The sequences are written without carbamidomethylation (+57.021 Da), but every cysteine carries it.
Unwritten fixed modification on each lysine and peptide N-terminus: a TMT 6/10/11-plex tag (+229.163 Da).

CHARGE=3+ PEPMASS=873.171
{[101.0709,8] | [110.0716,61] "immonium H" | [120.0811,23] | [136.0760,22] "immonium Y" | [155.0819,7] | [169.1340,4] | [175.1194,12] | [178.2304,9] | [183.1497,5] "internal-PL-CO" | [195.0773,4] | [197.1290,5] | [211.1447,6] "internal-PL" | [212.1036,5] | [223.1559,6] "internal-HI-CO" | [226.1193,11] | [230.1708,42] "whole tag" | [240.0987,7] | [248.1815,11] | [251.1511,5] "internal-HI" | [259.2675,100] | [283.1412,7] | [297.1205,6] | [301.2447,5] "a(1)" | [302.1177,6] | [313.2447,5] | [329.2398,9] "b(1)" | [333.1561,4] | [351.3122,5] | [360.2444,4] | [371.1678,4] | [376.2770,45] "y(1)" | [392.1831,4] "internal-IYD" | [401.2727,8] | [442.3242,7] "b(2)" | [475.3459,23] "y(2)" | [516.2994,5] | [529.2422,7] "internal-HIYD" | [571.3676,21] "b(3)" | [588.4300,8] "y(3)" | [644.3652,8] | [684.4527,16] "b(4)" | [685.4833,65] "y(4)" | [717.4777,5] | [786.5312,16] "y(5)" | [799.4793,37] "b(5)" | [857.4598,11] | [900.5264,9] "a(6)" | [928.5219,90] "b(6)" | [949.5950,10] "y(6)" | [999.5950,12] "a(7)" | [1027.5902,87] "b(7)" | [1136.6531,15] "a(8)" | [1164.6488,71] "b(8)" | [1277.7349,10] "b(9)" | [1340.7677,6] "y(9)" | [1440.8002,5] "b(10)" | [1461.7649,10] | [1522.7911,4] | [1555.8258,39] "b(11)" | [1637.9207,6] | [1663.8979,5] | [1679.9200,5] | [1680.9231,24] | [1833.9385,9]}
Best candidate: VLELDEVHIYDLYTPLVK
Posterior probability: 0.99
Mods: only the fixed ones; Theoretical neutral mass: 2616.4820 Da; Explained intensity: 69%; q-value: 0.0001

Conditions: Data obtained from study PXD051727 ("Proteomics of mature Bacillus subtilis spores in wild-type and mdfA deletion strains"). The biological material was derived from Bacillus subtilis PY79. Digestion protease: trypsin. Run on Orbitrap Fusion.